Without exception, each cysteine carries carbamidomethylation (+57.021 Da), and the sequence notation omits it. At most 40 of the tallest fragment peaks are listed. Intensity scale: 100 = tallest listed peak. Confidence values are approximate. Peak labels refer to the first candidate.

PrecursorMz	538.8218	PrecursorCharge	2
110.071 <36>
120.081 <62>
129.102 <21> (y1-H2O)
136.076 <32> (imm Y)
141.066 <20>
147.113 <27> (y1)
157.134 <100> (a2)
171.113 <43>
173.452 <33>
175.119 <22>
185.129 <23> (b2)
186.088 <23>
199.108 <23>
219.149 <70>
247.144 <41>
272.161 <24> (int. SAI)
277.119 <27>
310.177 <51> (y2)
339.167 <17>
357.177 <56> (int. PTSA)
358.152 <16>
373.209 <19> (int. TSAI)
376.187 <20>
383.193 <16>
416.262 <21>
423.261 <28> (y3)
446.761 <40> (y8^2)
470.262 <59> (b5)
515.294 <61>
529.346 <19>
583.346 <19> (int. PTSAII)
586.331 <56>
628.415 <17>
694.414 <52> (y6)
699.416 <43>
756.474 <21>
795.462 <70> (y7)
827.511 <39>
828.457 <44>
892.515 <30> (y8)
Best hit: ALPTSAIIYK
Estimated confidence: very high
Alternatives: nothing close
Formula: C51H85N11O14; Explained intensity: 45%; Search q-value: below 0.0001; Species: Fusobacterium nucleatum; Precursor neutral mass: 1075.629 Da; Order taken from the database: A1-L2, A6-I7
Probable co-eluting peptide: VFEIAPSVGR, 2+, precursor 537.80. Ions: y1 175.12, b2 247.14, b3 376.19, y5 515.29, y6 586.33, y7 699.42, y8 828.46

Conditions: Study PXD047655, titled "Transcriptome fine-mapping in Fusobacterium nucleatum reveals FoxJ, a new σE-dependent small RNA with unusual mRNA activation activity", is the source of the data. The origin of the sample is Fusobacterium nucleatum subsp. nucleatum ATCC 23726. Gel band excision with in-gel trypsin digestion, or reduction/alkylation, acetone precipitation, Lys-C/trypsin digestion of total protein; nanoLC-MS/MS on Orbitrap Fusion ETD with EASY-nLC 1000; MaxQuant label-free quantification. Sample details: strain: ATCC 23726; material: cells; genome: NZ_CP028109.1. Protein cleavage by trypsin. Peptides were fragmented with HCD and the spectra were recorded on Orbitrap Fusion.